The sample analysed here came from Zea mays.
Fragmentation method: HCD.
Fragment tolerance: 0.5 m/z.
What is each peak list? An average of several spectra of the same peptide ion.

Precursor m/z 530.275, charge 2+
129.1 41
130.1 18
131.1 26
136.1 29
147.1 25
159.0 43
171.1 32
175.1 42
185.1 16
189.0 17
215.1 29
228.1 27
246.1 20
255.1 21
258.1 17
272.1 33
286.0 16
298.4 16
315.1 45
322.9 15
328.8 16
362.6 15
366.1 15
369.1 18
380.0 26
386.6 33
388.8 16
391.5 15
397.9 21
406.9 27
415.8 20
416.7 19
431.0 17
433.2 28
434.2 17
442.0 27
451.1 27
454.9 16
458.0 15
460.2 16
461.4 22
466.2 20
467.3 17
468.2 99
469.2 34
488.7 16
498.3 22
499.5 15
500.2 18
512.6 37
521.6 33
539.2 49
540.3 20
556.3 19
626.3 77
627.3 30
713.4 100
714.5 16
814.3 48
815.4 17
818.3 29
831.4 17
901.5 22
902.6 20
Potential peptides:
  TGSTSSAPVPR [0.99]
PTMs: none; Chemical formula: C43H74N14O17; Theoretical neutral mass: 1058.5356 Da; Explained intensity: 42%; Bonds covered: 8 of 10
Interpreted peaks: a2 at 131.1; b2 at 159.0; y1 at 175.1; b3-H2O at 228.1; b3 at 246.1; y2-NH3 at 255.1; y2 at 272.1; y4 at 468.2; y4 iso1 at 469.2; y5 at 539.2; y5 iso1 at 540.3; y6 at 626.3; y6 iso1 at 627.3; y7 at 713.4; y7 iso1 at 714.5; y8 at 814.3; y8 iso1 at 815.4; y9 at 901.5